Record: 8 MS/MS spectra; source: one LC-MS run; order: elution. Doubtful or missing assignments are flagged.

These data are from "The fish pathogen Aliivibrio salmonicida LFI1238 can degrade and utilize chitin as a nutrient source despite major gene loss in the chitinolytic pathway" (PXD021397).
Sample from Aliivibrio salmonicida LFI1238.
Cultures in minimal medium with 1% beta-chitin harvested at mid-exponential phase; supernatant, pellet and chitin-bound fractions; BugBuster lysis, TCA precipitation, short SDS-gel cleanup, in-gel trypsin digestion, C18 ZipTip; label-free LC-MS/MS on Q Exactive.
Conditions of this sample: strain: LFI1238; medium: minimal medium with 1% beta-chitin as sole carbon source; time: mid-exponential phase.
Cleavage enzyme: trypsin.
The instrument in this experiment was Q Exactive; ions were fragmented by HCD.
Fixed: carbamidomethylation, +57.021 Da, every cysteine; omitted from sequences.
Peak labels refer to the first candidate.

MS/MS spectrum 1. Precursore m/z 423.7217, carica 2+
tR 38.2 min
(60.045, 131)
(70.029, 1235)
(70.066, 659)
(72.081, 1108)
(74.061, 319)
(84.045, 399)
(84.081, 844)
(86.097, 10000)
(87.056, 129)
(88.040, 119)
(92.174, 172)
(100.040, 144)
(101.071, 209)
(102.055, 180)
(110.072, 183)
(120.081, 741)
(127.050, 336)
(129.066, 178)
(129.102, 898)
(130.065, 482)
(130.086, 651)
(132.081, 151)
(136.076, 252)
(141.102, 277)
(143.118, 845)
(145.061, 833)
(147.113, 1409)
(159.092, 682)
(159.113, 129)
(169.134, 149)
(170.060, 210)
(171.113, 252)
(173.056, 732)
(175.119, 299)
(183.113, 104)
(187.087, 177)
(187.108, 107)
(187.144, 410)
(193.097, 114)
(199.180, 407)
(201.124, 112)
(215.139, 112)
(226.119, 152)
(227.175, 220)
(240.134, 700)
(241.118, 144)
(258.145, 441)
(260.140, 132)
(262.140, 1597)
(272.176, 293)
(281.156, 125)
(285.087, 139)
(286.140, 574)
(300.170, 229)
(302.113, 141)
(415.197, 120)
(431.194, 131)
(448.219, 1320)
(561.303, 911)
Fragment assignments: nothing assigned
Peptide call: not identified

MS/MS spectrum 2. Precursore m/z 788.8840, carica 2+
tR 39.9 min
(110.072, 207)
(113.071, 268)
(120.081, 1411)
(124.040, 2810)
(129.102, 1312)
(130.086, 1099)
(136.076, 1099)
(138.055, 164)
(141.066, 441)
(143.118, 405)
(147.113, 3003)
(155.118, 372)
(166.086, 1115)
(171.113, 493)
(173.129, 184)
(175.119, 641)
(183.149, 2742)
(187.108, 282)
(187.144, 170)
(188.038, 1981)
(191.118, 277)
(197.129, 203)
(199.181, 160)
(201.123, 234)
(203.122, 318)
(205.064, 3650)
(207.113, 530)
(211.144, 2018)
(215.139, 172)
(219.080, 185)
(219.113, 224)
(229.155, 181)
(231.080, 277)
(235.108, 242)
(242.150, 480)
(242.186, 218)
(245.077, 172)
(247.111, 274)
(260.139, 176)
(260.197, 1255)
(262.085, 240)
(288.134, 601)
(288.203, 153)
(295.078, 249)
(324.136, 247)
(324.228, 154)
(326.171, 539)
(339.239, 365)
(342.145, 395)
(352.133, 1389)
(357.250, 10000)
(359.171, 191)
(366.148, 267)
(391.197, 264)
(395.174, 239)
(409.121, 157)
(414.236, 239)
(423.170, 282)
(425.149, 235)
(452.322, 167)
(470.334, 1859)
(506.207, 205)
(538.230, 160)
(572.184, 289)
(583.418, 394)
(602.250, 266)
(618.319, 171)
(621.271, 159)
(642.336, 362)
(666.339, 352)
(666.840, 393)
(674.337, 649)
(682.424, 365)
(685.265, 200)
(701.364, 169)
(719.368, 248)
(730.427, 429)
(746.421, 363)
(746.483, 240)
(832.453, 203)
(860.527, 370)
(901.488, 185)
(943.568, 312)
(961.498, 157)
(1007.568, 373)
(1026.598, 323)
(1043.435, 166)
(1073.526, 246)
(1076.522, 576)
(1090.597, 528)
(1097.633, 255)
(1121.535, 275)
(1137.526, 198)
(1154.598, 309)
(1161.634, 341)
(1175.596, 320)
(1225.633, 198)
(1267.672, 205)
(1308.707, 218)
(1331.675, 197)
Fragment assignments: nothing assigned
Peptide call: unknown

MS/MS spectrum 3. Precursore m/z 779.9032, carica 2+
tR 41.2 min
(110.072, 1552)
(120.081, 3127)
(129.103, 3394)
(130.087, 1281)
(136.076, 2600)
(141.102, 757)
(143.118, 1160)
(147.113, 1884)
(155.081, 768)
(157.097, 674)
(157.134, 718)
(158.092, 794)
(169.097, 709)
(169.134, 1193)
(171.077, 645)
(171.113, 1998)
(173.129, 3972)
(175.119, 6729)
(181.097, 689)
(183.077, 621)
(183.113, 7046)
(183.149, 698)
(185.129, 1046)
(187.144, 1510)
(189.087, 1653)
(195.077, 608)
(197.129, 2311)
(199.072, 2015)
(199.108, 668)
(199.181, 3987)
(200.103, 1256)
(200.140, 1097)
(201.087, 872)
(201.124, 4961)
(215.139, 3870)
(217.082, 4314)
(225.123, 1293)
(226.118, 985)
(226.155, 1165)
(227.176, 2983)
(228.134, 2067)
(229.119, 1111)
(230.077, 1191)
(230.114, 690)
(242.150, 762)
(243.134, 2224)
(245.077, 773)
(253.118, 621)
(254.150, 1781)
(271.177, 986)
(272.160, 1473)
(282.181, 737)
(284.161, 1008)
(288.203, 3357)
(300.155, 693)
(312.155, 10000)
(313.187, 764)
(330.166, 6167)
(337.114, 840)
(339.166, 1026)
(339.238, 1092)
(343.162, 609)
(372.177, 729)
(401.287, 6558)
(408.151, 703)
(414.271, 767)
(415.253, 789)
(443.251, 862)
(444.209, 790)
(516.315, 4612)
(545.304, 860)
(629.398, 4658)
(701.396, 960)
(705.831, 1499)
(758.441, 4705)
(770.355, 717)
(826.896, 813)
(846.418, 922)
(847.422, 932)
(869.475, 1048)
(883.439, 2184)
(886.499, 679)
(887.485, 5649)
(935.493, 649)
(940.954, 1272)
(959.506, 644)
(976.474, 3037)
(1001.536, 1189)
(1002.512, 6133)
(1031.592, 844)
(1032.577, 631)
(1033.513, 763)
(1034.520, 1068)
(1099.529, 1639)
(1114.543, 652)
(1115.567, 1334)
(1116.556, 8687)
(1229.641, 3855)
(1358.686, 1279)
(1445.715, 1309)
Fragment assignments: nothing assigned
Peptide call: no reliable match

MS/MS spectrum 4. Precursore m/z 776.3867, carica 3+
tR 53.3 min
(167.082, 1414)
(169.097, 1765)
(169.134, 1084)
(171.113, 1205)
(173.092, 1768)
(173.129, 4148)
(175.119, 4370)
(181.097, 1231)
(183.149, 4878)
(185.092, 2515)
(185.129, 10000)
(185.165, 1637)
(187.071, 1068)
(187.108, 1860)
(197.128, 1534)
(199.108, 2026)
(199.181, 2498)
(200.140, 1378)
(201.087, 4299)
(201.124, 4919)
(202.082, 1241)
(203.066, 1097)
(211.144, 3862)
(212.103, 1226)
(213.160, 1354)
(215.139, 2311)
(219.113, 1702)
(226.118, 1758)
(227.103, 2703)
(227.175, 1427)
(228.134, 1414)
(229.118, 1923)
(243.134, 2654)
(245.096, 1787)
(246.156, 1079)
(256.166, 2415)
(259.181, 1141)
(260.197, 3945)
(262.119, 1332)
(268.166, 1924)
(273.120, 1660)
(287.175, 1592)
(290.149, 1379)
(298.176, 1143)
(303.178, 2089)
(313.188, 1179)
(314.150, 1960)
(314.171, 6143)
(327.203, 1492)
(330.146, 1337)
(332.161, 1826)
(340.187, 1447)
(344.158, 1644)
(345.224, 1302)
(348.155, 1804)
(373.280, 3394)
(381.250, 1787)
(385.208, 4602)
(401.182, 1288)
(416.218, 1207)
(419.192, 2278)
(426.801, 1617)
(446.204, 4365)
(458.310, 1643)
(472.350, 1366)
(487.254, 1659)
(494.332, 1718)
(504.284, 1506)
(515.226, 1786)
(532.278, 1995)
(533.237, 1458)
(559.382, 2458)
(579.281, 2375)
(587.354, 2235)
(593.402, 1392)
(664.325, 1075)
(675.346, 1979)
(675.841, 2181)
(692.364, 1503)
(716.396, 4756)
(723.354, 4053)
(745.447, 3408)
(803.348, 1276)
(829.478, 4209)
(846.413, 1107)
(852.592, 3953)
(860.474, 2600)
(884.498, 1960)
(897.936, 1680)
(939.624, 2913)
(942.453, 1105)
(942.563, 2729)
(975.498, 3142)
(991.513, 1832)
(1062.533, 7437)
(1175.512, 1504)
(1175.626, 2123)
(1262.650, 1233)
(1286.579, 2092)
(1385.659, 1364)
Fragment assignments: nothing assigned
Peptide call: no reliable match

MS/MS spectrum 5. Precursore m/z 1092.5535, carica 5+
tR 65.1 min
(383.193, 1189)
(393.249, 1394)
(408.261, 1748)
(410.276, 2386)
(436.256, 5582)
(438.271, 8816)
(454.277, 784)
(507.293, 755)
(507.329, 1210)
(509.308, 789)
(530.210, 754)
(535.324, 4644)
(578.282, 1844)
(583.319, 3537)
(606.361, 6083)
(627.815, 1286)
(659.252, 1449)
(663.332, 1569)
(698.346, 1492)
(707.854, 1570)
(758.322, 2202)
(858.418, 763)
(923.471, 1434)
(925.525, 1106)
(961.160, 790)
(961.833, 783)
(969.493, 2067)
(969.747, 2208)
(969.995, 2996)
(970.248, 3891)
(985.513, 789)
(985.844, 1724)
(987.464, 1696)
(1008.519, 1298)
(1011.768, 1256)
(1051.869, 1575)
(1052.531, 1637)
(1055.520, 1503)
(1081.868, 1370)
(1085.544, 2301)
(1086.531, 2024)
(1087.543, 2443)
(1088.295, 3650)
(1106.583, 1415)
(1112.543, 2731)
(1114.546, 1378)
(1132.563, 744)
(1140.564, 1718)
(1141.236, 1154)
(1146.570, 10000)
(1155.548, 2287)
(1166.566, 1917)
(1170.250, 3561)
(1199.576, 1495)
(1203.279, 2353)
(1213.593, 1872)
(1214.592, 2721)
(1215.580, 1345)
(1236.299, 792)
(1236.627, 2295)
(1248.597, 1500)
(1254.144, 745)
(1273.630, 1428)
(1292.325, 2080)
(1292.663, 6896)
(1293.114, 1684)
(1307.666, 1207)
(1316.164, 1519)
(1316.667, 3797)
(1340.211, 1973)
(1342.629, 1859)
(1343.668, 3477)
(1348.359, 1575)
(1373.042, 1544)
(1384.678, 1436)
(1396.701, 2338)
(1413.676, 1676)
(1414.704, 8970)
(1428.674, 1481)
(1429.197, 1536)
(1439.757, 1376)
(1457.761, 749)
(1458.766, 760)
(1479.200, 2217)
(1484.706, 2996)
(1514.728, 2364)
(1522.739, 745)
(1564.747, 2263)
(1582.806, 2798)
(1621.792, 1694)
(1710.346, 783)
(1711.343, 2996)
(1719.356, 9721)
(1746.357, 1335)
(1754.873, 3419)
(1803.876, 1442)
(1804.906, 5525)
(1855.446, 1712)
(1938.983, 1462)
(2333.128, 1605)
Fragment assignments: nothing assigned
Peptide call: no confident match

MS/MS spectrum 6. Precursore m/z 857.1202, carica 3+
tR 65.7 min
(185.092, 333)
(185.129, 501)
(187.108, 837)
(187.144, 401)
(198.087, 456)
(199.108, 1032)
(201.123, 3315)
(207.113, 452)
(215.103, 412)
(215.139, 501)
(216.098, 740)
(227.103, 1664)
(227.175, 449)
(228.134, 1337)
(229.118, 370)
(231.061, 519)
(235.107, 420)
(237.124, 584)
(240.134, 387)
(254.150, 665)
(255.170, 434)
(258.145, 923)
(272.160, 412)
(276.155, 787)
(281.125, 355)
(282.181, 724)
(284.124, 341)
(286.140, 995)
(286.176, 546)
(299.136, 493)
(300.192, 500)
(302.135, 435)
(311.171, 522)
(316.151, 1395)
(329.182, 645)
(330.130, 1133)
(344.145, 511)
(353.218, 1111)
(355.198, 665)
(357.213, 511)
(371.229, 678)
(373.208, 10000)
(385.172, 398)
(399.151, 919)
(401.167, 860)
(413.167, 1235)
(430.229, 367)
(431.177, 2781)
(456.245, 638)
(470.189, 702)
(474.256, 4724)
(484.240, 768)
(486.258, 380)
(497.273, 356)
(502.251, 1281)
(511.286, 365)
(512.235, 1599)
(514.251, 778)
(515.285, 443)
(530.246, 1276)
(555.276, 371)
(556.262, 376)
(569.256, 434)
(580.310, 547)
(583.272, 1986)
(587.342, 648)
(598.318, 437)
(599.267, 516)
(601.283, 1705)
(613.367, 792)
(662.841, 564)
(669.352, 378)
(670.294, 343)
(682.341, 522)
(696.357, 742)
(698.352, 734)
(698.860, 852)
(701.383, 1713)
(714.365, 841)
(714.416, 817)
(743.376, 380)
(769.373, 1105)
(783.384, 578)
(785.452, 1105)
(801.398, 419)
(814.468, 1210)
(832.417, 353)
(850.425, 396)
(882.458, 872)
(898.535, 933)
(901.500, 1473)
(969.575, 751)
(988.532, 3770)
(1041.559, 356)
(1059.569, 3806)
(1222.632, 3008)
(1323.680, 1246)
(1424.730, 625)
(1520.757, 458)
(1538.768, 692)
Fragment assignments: nothing assigned
Peptide call: no reliable match
Part of the spectrum fits: TIAAIEAGDKEAATAALAIATPLLDR [z=3] - b2 215.139, b3 286.176, b4 357.213, y5 613.367, y6 714.416, y7 785.452, y8 898.535, y9 969.575

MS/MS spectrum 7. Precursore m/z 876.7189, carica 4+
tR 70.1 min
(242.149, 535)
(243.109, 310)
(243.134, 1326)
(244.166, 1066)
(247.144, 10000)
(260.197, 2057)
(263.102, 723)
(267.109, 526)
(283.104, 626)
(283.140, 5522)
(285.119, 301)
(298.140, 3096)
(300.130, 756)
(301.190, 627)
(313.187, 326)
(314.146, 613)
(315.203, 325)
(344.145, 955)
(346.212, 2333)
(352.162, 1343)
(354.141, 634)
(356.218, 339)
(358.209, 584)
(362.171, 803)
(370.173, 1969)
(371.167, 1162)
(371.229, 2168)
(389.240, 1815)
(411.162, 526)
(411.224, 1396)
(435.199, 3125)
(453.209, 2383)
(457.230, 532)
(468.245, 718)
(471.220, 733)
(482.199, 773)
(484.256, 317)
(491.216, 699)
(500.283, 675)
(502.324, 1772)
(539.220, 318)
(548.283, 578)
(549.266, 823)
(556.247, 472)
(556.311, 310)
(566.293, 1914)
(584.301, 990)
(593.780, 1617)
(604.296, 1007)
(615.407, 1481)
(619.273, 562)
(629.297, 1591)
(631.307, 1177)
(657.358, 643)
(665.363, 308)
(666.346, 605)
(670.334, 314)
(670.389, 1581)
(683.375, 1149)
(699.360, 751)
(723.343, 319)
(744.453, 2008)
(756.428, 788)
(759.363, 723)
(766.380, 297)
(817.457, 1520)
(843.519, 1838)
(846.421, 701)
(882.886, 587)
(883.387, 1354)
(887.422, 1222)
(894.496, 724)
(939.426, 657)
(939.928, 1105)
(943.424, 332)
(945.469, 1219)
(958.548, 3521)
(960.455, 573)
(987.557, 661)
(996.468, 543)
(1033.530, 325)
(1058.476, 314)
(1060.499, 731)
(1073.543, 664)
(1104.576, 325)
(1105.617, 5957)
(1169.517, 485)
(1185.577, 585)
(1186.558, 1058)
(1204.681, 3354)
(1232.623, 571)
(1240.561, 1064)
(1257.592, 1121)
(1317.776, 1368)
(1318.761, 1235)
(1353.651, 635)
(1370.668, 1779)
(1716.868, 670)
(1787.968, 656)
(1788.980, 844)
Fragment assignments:
y2: 260.197
y3: 389.240
y4: 502.324
y5: 615.407
y6: 744.453
y7: 843.519
y8: 958.548
y9: 1105.617
y10: 1204.681
y11: 1317.776
y16: 1787.968
y16²⁺: 894.496
b2: 247.144
b3: 346.212
b7: 756.428
b10: 1033.530
b11: 1104.576
b12: 1232.623
y3-H2O: 371.229
internal-PAN: 283.140
internal-PAE: 298.140
internal-QGN: 300.130
internal-QAI: 313.187
internal-NQA: 314.146
internal-DVE: 344.145
internal-ELL: 356.218
internal-VFD: 362.171
internal-PANS: 370.173
internal-AQGN: 371.167
internal-PAEL: 411.224
internal-DVEL: 457.230
internal-PAELG: 468.245
internal-PANST: 471.220
internal-FDVE: 491.216
internal-PANSTL: 584.301
internal-PAELGY: 631.307
y16 M+1: 1788.980
Peptide call: FVVPAELGYGAQGNQAIPANSTLVFDVELLEIK isolated at M+1, good, 90%
PTMs: none
Calculated monoisotopic mass: 3501.8395 Da
Order not shown by the fragments: F1-V2, P4-L7, G8-G10, G13-I17, P18-T22, I32-K33
Probably co-isolated: FAGDDLPSTDVSASVAMADKLDTLVGIFGIGQAPK [z=4] - y2 244.166, y3 315.203, y5 500.283, b6 619.273, y7 670.389, y8 817.457, y10 987.557

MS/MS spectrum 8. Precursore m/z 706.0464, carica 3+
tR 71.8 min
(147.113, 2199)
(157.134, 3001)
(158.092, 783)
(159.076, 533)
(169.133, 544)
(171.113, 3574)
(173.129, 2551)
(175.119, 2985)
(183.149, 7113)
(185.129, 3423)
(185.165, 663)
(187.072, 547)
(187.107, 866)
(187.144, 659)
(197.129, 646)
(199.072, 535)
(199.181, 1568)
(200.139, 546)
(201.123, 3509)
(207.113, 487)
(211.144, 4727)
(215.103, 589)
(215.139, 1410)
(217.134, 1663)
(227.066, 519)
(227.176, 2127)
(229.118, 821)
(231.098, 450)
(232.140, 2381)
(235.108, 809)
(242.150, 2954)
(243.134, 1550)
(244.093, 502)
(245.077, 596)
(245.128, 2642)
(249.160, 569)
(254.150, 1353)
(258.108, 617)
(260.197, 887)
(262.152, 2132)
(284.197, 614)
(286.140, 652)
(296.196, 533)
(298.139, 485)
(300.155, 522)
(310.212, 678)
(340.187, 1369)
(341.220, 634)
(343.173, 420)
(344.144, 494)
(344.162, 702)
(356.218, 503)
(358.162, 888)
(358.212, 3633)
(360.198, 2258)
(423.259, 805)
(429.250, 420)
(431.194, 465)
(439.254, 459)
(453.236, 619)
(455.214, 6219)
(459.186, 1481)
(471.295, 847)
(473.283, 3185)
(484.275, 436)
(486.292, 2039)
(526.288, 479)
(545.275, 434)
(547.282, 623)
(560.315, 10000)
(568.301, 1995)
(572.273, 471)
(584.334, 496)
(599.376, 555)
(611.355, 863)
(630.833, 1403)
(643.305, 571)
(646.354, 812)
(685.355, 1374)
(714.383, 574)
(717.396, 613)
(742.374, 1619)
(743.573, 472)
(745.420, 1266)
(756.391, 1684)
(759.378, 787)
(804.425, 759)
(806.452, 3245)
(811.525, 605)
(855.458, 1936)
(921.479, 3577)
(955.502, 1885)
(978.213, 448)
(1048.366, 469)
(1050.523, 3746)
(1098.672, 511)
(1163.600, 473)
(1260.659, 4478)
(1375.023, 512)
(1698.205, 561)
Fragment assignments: nothing assigned
Peptide call: not identified